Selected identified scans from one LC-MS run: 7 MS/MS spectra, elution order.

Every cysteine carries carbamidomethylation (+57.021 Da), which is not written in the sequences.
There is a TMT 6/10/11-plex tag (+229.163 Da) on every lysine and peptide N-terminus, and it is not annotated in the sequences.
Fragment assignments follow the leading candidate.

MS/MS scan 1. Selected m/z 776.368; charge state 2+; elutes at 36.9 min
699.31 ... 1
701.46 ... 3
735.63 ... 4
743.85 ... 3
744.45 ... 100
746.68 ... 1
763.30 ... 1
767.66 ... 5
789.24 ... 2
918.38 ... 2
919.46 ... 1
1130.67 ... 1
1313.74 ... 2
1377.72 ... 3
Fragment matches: b11+ = 1377.72, y8+ = 789.24, b4+ = 763.30
Peptide: QM[+15.9949]EEGVAANSDR
Confidence: very likely, 90%
Source protein: V-type proton ATPase subunit G (PAPYR_2501, A0ABQ8URV0)
Species: Paratrimastix pyriformis
Measured neutral mass: 1550.721 Da

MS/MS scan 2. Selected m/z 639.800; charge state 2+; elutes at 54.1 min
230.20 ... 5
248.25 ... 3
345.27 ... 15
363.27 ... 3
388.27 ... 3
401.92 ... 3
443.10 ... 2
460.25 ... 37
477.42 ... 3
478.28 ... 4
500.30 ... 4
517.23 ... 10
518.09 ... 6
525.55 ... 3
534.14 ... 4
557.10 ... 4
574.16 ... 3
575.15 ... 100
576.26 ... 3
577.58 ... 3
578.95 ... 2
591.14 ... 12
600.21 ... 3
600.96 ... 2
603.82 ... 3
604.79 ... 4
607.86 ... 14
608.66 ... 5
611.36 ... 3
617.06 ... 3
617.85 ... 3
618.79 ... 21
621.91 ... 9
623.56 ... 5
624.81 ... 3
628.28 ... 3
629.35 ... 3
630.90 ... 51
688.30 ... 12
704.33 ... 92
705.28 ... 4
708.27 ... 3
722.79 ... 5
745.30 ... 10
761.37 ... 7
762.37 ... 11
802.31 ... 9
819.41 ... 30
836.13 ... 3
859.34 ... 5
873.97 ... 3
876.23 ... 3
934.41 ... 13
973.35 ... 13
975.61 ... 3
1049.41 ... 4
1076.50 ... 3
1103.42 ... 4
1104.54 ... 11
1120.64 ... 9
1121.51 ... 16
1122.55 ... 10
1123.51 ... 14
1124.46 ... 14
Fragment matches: b3+ = 575.15, y7+ = 704.33, precursor-H2O++ = 630.90, b2+ = 460.25, y8+ = 819.41, b1+ = 345.27, b8+ = 973.35, y9+ = 934.41, y6+ = 591.14, b4+ = 688.30, b9+ = 1104.54, y5-NH3+ = 517.23, b5+ = 745.30, b6+ = 802.31, b7+ = 859.34, y7+ isotope = 705.28, y5+ = 534.14, b3-H2O+ = 557.10, b3+ isotope = 576.26, a9+ = 1076.50, y6-NH3+ = 574.16
Peptide: DDDLGGGNMR
Confidence: near certain, 99%
Source protein: MORN repeat-containing protein 3 (PAPYR_236, A0ABQ8UV72)
Species: Paratrimastix pyriformis
Measured neutral mass: 1277.585 Da

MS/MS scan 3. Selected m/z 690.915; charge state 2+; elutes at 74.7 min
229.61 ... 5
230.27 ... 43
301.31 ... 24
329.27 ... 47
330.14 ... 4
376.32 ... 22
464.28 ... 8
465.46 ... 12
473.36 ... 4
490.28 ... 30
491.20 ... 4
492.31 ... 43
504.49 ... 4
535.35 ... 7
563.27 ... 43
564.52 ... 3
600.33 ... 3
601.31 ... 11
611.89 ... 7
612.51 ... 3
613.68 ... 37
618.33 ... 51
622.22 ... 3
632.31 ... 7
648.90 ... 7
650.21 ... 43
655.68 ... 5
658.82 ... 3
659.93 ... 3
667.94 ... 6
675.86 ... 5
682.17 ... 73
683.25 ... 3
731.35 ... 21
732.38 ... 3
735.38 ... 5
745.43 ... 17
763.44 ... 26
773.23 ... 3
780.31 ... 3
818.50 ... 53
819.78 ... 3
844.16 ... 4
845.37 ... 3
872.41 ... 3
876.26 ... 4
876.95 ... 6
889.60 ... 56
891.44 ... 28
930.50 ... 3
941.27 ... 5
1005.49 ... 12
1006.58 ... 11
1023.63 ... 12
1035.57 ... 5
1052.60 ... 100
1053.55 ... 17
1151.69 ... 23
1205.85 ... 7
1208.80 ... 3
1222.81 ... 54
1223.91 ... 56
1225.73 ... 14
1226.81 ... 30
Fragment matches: y7+ = 1052.60, precursor-H2O++ = 682.17, y6+ = 889.60, y5+ = 818.50, y3+ = 618.33, b1+ = 329.27, b3+ = 563.27, b2+ = 492.31, b4+ = 650.21, y2+ = 490.28, b6+ = 891.44, b5+ = 763.44, a1+ = 301.31, y1+ = 376.32, y4+ = 731.35, b5-H2O+ = 745.43, y7+ isotope = 1053.55, b7+ = 1005.49, y3-NH3+ = 601.31, a2+ = 464.28, a3+ = 535.35, b4-H2O+ = 632.31, y7-NH3+ = 1035.57, y2-NH3+ = 473.36, y2+ isotope = 491.20, y3-H2O+ = 600.33, y4+ isotope = 732.38, y6-NH3+ = 872.41
Peptide: VYASIQNK
Confidence: near certain, 99%
Source protein: Transmembrane protein (PAPYR_1423, A0ABQ8UTR9)
Species: Paratrimastix pyriformis
Measured neutral mass: 1379.815 Da

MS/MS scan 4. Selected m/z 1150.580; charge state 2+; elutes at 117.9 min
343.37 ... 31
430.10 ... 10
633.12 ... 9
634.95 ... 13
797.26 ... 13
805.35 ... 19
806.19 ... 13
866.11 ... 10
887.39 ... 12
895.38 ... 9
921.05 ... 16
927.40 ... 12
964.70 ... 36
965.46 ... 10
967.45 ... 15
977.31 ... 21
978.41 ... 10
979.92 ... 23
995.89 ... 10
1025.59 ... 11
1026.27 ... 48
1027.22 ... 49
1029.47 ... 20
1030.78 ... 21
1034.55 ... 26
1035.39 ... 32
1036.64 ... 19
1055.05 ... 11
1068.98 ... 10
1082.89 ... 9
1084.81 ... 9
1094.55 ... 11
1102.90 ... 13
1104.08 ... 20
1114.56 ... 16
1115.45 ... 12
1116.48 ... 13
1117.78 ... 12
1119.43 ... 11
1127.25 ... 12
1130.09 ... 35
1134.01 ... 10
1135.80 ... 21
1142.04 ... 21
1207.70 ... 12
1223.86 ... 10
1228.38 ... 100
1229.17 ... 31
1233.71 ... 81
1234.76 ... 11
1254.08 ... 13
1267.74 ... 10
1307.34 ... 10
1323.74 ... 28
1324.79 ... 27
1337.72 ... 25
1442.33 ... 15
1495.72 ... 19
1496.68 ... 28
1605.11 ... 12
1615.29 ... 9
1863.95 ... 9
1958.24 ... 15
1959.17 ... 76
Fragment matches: y6+ = 964.70, b1+ = 343.37, y9+ = 1323.74, y9+ isotope = 1324.79, b7+ = 977.31, y11+ = 1495.72, b5+ = 805.35, b5+ isotope = 806.19, b9+ = 1207.70, y13++ = 887.39, b7+ isotope = 978.41
Peptide: IPSYDGDTEEPAYWAK
Confidence: near certain, 99%
Source protein: Uncharacterized protein (PAPYR_4337, A0ABQ8UMB5)
Species: Paratrimastix pyriformis
Measured neutral mass: 2299.145 Da

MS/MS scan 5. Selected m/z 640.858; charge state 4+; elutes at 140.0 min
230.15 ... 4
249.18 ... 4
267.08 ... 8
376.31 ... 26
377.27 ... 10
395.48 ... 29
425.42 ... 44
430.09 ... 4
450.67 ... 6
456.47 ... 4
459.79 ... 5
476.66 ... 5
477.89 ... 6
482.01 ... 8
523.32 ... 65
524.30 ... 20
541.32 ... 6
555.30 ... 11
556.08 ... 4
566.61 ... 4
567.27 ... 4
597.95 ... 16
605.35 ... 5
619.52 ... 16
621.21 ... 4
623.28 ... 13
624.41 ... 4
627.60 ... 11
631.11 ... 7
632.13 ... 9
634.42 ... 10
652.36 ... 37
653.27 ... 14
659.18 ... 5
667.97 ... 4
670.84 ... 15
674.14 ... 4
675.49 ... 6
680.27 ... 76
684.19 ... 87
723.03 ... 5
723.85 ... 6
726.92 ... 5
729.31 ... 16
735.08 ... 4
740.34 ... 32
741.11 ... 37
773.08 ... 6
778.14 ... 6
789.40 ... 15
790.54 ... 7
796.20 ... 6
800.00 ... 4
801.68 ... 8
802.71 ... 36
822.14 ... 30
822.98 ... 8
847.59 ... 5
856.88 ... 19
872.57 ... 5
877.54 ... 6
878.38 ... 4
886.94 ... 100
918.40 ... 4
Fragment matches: b10++ = 886.94, b7++ = 684.19, b12+++ = 680.27, y2+ = 523.32, b3++ = 425.42, y3+ = 652.36, b8++ = 740.34, b9++ = 822.14, y4++ = 395.48, y1+ = 376.31, y2+ isotope = 524.30, y11++ = 856.88, y7++ = 597.95, b6++ = 619.52, y4+ = 789.40, y3+ isotope = 653.27, b5++ = 555.30, y3-H2O+ = 634.42, y4+ isotope = 790.54, y10++ = 800.00, y5+ = 918.40
Peptide: FKDIFQEIYEHEFK
Confidence: near certain, 99%
Source protein: Isocitrate dehydrogenase [NADP] (PAPYR_1538, A0ABQ8USP9)
Species: Paratrimastix pyriformis
Measured neutral mass: 2559.403 Da

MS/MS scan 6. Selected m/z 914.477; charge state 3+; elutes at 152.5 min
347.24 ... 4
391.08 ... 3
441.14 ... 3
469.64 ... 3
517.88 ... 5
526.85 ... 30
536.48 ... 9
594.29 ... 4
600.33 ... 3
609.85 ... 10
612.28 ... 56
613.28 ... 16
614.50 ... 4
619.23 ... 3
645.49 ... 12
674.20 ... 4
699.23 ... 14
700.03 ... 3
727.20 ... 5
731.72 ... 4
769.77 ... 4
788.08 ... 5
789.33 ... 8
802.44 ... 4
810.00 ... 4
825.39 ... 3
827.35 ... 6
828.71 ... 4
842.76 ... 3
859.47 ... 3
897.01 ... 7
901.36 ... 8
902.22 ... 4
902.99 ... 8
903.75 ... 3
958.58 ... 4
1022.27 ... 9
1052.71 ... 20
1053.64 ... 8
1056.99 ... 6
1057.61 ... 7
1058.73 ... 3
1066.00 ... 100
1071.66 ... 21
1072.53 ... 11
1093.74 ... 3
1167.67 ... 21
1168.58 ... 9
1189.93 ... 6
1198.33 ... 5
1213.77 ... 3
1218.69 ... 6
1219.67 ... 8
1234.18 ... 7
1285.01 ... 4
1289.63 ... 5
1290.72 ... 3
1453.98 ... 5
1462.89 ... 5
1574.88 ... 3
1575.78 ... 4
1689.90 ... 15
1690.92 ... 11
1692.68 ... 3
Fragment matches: b18++ = 1066.00, y6+ = 612.28, y10++ = 526.85, y11+ = 1167.67, b8+ or y21++ = 1071.66, y10+ = 1052.71, y6+ isotope = 613.28, b14+ = 1689.90, y7+ = 699.23, b10++ = 645.49, b14+ isotope = 1690.92, b9++ = 609.85, b17++ = 1022.27, y11+ isotope = 1168.58, b8++ = 536.48, b6+ = 901.36, y10+ isotope = 1053.64, b9+ = 1218.69, b21++ = 1198.33, b10+ = 1289.63, b13++ = 788.08, b7+ = 958.58, b13+ isotope = 1575.78, b6+ isotope = 902.22, y6-H2O+ = 594.29, y3+ = 347.24, b5+ = 802.44, b10+ isotope = 1290.72, b3+ = 600.33, b13+ = 1574.88
Peptide: WLASDVGLFAGDLDPQQSPPAATR
Confidence: near certain, 99%
Source protein: Metallophosphatase family protein (PAPYR_1845, A0ABQ8URE5)
Species: Paratrimastix pyriformis
Measured neutral mass: 2740.409 Da

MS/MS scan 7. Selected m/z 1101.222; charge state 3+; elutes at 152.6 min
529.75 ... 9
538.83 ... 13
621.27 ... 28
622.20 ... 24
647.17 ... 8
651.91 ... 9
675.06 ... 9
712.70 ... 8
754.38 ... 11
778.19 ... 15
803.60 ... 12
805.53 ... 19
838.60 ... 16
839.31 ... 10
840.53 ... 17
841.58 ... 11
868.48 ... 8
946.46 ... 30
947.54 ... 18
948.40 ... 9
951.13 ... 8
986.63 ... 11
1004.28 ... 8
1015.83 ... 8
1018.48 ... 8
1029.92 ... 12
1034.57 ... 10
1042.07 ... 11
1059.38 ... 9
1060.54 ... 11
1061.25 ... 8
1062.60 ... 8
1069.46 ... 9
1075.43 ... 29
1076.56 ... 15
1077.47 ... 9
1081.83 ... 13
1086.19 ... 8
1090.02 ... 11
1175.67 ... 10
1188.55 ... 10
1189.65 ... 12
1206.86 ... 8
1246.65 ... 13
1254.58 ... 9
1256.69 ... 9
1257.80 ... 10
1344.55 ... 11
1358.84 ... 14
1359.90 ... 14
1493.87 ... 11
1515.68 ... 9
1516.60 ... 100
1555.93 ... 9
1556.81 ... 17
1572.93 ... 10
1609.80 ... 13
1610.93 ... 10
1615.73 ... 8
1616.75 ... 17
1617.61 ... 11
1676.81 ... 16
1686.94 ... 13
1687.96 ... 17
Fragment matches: y8+ or b7+ = 946.46, b8+ = 1075.43, y5+ = 621.27, b14+ isotope = 1687.96, b8+ isotope = 1076.56, b11+ isotope = 1359.90, b11+ = 1358.84, b14+ = 1686.94, b9+ = 1188.55, b13+ = 1572.93, b25++ = 1515.68, y10+ = 1256.69, y21++ = 1206.86, y13+ = 1615.73
Peptide: FQAAQNGEIGITINPDFFYPLDPHDPR
Confidence: very likely, 90%
Source protein: Beta-glucosidase 4 (PAPYR_3664, A0ABQ8URW1)
Species: Paratrimastix pyriformis
Measured neutral mass: 3300.644 Da

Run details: The sample derives from Paratrimastix pyriformis. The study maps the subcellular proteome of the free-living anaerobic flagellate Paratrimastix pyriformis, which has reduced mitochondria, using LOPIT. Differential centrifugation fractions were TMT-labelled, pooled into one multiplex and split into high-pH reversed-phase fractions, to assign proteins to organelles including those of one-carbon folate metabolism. Recorded for this sample: material: cells; tmt channels: differential centrifugation subcellular fractions (LOPIT). The proteins underwent trypsin digestion. Which instrument and fragmentation? Orbitrap Fusion and CID. Expect fragment mass errors of up to 0.5 m/z.